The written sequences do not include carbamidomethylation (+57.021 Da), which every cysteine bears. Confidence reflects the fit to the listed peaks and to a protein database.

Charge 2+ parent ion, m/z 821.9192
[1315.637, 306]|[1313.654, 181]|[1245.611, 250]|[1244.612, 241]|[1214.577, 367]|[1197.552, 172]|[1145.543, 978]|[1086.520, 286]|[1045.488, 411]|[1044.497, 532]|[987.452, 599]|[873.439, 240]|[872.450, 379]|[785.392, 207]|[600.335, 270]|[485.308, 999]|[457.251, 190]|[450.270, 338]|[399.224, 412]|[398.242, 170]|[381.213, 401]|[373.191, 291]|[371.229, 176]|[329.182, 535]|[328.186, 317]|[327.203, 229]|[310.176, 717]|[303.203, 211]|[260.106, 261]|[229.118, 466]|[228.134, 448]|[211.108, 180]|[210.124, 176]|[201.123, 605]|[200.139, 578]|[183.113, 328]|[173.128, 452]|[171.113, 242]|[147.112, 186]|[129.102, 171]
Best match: Q[Deamidated]VVAVTGDGTNDGPALK (0.95)
Mods: deamidation on Q1
Elemental formula: C69H115N19O27
Explained intensity: 56%
Backbone bonds with an ion: 9 of 16
Residues the ladder does not order: Q1-V2, G7-D8, G9-N11, G13-L16
Explained peaks: 129.102 y1-H2O; 147.112 y1; 171.113 internal-VA; 201.123 a2; 211.108 b2-H2O; 229.118 b2; 310.176 b3-H2O; 328.186 b3; 329.182 internal-AVTG; 371.229 a4; 381.213 b4-H2O; 399.224 b4; 485.308 y5; 600.335 y6; 872.450 y9; 1044.497 y11; 1145.543 y12; 1244.612 y13; 1245.611 y13 13C

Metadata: Sample organism: Mus musculus. Sample conditions: genotype: wild type. Protease used: trypsin. The measurements used Q Exactive Plus as the mass spectrometer and HCD for fragmentation.